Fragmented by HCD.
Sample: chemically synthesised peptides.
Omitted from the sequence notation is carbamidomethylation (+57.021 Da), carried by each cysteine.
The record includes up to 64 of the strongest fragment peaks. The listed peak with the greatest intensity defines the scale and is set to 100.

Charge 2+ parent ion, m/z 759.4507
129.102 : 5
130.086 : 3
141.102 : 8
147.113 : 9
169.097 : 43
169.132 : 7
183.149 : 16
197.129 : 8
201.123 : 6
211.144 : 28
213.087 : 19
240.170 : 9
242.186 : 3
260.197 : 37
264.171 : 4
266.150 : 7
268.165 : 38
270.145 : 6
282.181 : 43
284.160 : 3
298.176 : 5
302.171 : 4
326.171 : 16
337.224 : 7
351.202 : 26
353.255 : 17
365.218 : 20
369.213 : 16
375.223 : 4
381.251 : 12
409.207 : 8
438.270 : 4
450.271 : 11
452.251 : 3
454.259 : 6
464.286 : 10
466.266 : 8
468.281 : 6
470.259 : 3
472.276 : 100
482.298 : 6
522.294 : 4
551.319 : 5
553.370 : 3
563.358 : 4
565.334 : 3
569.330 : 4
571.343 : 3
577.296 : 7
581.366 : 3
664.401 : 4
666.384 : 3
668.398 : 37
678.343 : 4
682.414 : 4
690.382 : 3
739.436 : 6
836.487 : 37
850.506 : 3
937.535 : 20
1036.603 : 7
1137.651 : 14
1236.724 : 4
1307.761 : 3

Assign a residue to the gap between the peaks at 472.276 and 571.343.
Measured gap 99.067 versus residue mass 99.068: a match to valine (V).

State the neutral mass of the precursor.
That works out to 1516.887 Da: (m/z − 1.00728) × 2.

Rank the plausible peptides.
LPAVTVTPAPVPDIK
ID confidence: 99%

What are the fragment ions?
m/z 129.10: y1-H2O
m/z 130.09: y1-NH3
m/z 141.10: PA-CO internal
m/z 147.11: y1
m/z 169.10: PA internal
m/z 169.13: PV-CO internal
m/z 183.15: a2
m/z 197.13: PV internal
m/z 201.12: VT internal
m/z 211.14: b2
m/z 213.09: PD internal
m/z 242.19: y2-H2O
m/z 260.20: y2
m/z 264.17: b3-H2O
m/z 266.15: PAP internal
m/z 268.17: PAV internal
m/z 270.15: TPA internal
m/z 282.18: b3
m/z 284.16: TVT-H2O internal
m/z 298.18: VTP internal
m/z 302.17: TVT internal
m/z 326.17: PDI internal
m/z 353.26: a4
m/z 365.22: PAPV internal
m/z 369.21: PAVT internal
m/z 375.22: y3
m/z 381.25: b4
m/z 409.21: PVPD internal
m/z 464.29: b5-H2O
m/z 468.28: PAVTV internal
m/z 472.28: y4
m/z 482.30: b5
m/z 522.29: PVPDI internal
m/z 553.37: a6
m/z 563.36: b6-H2O
m/z 569.33: y11^2
m/z 571.34: y5
m/z 577.30: PAPVPD internal
m/z 581.37: b6
m/z 664.40: b7-H2O
m/z 668.40: y6
m/z 682.41: b7
m/z 739.44: y7
m/z 836.49: y8
m/z 850.51: b9
m/z 937.54: y9
m/z 1036.60: y10
m/z 1137.65: y11
m/z 1236.72: y12
m/z 1307.76: y13

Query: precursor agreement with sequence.
The expected m/z is 759.4505, making the error +0.2 ppm.